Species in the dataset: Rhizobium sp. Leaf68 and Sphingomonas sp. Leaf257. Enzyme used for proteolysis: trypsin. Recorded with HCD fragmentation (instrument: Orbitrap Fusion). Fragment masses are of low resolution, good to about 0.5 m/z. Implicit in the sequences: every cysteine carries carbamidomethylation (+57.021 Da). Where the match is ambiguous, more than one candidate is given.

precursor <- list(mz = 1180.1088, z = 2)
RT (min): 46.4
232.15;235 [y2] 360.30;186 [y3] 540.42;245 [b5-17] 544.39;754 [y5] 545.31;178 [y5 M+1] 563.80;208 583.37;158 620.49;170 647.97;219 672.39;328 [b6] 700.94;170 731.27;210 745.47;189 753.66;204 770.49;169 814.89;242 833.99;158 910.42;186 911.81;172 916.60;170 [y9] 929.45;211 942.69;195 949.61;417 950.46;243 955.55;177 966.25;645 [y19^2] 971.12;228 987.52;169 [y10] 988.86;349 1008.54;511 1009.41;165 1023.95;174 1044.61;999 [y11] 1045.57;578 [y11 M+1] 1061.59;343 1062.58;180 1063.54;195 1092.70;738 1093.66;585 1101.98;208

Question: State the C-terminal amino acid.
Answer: Residue: arginine (R).

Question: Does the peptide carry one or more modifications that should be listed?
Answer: Nope.

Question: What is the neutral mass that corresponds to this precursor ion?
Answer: 2358.203 Da [(m/z − 1.00728) × 2].

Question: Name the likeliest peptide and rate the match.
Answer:
1) VTIDKDNTTIVDGAGEADAIKGR (0.99)

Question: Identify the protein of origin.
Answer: Chaperonin GroEL (groL, A0ABU5LUD5, Sphingomonas sanguinis), residues 323 to 345; the same sequence is also encoded elsewhere (other genes: 1).